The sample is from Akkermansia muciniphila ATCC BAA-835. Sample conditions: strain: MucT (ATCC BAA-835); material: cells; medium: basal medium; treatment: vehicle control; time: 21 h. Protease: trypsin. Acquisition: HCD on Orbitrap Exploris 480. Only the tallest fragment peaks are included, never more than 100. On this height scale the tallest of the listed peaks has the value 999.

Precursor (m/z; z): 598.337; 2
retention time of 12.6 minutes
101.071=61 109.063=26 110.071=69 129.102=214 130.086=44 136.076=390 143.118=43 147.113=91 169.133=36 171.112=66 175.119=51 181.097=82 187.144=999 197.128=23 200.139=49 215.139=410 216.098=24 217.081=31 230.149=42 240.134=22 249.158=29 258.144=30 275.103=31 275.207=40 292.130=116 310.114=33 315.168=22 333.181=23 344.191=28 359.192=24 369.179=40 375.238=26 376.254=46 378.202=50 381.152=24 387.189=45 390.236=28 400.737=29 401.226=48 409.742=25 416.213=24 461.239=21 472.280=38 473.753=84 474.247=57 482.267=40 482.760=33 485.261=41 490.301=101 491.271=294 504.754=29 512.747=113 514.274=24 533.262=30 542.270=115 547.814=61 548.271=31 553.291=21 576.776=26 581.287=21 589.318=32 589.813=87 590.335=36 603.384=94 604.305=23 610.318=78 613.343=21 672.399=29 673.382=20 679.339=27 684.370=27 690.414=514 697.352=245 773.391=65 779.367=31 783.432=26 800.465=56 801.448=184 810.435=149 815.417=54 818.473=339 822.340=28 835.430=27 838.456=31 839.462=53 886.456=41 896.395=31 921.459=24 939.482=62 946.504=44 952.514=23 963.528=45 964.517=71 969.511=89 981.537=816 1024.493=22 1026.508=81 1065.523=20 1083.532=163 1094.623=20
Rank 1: TLYQSINTKK
Posterior probability: 0.99
Next best: none
PTMs: none; Formula: C53H90N14O17; Backbone bonds with an ion: 9 of 9; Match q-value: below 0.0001; Species: Akkermansia muciniphila; Residues whose order the peaks leave open: none
Peaks accounted for:
147.113,y1
275.207,y2
376.254,y3
490.301,y4
603.384,y5
690.414,y6
818.473,y7
409.742,y7++
981.537,y8
491.271,y8++
1094.623,y9
547.814,y9++
215.139,b2
378.202,b3
921.459,b8
129.102,y1-H2O
130.086,y1-NH3
672.399,y6-H2O
673.382,y6-NH3
800.465,y7-H2O
801.448,y7-NH3
400.737,y7-H2O++
401.226,y7-NH3++
963.528,y8-H2O
964.517,y8-NH3
482.267,y8-H2O++
482.760,y8-NH3++
197.128,b2-H2O
187.144,a2
216.098,int. QS
230.149,int. TK
292.130,int. YQ
315.168,int. SIN
344.191,int. NTK
416.213,int. SINT
101.071,imm. Q
136.076,imm. Y
Probable co-eluting peptide: LGSELSGYKDK, charge 2, m/z 598.81; its peaks: b2 171.112, b3 258.144, b4 387.189, y3 390.236, y5 610.318, y6 697.352, y7 810.435, y8 939.482, y9 1026.508, y10 1083.532